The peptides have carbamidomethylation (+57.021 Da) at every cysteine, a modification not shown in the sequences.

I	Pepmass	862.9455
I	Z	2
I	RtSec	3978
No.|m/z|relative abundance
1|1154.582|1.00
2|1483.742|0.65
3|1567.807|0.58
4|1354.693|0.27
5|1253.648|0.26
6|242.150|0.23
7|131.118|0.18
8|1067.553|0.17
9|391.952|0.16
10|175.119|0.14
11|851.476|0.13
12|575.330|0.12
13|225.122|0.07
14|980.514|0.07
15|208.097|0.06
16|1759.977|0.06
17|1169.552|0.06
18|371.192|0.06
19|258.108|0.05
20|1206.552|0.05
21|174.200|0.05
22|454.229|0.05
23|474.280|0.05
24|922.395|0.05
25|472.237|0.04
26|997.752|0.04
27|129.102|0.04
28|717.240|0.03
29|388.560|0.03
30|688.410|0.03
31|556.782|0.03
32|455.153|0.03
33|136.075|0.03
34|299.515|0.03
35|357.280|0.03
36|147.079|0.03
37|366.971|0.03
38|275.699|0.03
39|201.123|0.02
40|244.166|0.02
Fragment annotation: 136.075 -> Y immonium; 175.119 -> y1; 201.123 -> internal TV; 225.122 -> b2-NH3; 242.150 -> b2; 258.108 -> internal QE; 371.192 -> b3; 454.229 -> b4-H2O; 472.237 -> b4; 474.280 -> y3; 575.330 -> y4; 688.410 -> y5; 851.476 -> y6; 980.514 -> y7; 1067.553 -> y8; 1154.582 -> y9; 1253.648 -> y10; 1354.693 -> y11; 1483.742 -> y12
Call: LQETVSSEYITWLR [99%]
PTMs: none
Error: -1.0 ppm
Matched intensity: 68%
Bonds covered: 11 of 13
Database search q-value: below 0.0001
Measured neutral mass: 1723.876 Da
Order not shown by the fragments: L1-Q2, W12-L13

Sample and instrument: Organism: Schistosoma mansoni. Reanalysis of shotgun proteomics data from dissected esophageal fragments of adult Schistosoma mansoni worms, aimed at characterising esophageal gland proteins (such as MEG proteins) as potential vaccine antigens. The original design compared esophageal fragments with the posterior male body as a reference proteome. Experimental condition: material: esophageal fragment of adult worm; time: adult, 45 days after mouse infection. The peptides come from proteins digested with trypsin. Instrument used: Q Exactive HF.